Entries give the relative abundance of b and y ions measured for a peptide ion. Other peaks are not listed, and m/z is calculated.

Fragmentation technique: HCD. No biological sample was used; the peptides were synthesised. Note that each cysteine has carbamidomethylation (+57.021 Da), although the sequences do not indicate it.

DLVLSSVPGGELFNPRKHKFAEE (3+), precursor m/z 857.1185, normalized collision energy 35
<928.476, 100> "y16(2+)"
<229.118, 82> "b2"
<328.187, 62> "b3"
<1065.042, 15> "y19(2+)"
<441.271, 12> "b4"
<623.304, 9> "y5"
<1021.526, 8> "y18(2+)"
<1141.611, 8> "y9"
<978.010, 7> "y17(2+)"
<1121.584, 7> "y20(2+)"
<758.407, 5> "y12(2+)"
<760.362, 5> "y6"
<879.950, 5> "y15(2+)"
<528.303, 4> "b5"
<1255.654, 4> "y10"
<851.439, 3> "y14(2+)"
<148.060, 2> "y1"
<495.209, 2> "y4"
<888.457, 2> "y7"
<1402.723, 2> "y11"
<701.865, 1> "y11(2+)"

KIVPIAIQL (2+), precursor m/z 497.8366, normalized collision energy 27
<622.429, 100> "b6"
<735.513, 65> "b7"
<341.255, 34> "b3"
<260.160, 29> "y2"
<654.419, 26> "y6"
<863.571, 25> "b8"
<132.102, 18> "y1"
<551.392, 15> "b5"
<311.718, 8> "b6(2+)"
<368.260, 5> "b7(2+)"
<373.245, 5> "y3"
<438.307, 2> "b4"
<444.282, 2> "y4"
<753.487, 2> "y7"

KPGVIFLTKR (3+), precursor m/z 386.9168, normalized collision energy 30
<404.262, 100> "y3"
<664.414, 96> "y5"
<517.346, 71> "y4"
<515.824, 67> "y9(2+)"
<777.498, 57> "y6"
<495.329, 39> "b5"
<933.588, 35> "y8"
<175.119, 26> "y1"
<382.245, 26> "b4"
<642.397, 23> "b6"
<226.155, 19> "b2"
<303.214, 18> "y2"
<332.711, 15> "y5(2+)"
<876.567, 12> "y7"
<259.176, 10> "y4(2+)"
<389.253, 9> "y6(2+)"

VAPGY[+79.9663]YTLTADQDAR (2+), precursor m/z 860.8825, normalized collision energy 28
<775.830, 100> "y13(2+)"
<246.156, 6> "y2"
<889.437, 6> "y8"
<675.306, 5> "y6"
<811.348, 5> "y14(2+)"
<990.485, 5> "y9"
<1153.548, 5> "y10"
<489.242, 3> "y4"
<604.269, 3> "y5"
<1396.578, 2> "y11"
<1453.599, 2> "y12"
<1550.652, 1> "y13"

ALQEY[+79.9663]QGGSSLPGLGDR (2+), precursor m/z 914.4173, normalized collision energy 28
<614.326, 100> "y6"
<1015.517, 35> "y11"
<1143.575, 21> "y12"
<347.167, 16> "y3"
<1386.605, 14> "y13"
<958.495, 11> "y10"
<313.187, 8> "b3"
<727.410, 8> "y7"
<814.442, 8> "y8"
<1515.648, 8> "y14"
<901.474, 7> "y9"
<175.119, 6> "y1"
<442.230, 6> "b4"
<517.273, 6> "y5"
<685.259, 6> "b5"
<185.128, 5> "b2"
<822.357, 4> "y15(2+)"
<870.339, 3> "b7"
<290.146, 2> "y2"
<460.251, 2> "y4"
<927.361, 2> "b8"
<1014.393, 2> "b9"
<1214.509, 2> "b11"

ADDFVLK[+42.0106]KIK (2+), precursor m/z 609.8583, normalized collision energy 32
<671.481, 100> "y5"
<770.550, 75> "y6"
<302.098, 63> "b3"
<558.397, 42> "y4"
<516.826, 39> "y8(2+)"
<147.113, 30> "y1"
<459.313, 30> "y7(2+)"
<449.167, 27> "b4"
<187.071, 25> "b2"
<388.292, 25> "y3"
<574.340, 25> "y9(2+)"
<1032.645, 25> "y8"
<917.618, 23> "y7"
<260.197, 15> "y2"
<548.235, 13> "b5"
<1072.604, 11> "b9"
<661.319, 8> "b6"
<831.425, 8> "b7"
<385.779, 4> "y6(2+)"

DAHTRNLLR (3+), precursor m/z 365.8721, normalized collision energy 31
<386.743, 100> "y6(2+)"
<455.272, 88> "y7(2+)"
<175.119, 38> "y1"
<490.791, 13> "y8(2+)"
<288.203, 11> "y2"
<336.219, 10> "y5(2+)"
<515.330, 9> "y4"
<401.287, 7> "y3"
<187.071, 6> "b2"
<324.130, 5> "b3"
<291.143, 4> "b5(2+)"
<348.165, 3> "b6(2+)"
<404.707, 2> "b7(2+)"

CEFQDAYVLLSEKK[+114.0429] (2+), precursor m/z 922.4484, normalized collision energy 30
<290.081, 100> "b2"
<605.325, 92> "y4"
<831.493, 79> "y6"
<718.409, 54> "y5"
<930.562, 54> "y7"
<437.149, 51> "b3"
<389.251, 46> "y2"
<1093.625, 46> "y8"
<1279.689, 45> "y10"
<1164.662, 31> "y9"
<261.156, 23> "y1"
<518.293, 20> "y3"
<1554.816, 20> "y12"
<1407.748, 19> "y11"
<680.234, 18> "b5"
<565.208, 15> "b4"
<1013.403, 15> "b8"
<751.272, 14> "b6"
<914.335, 11> "b7"
<1126.487, 9> "b9"
<777.912, 5> "y12(2+)"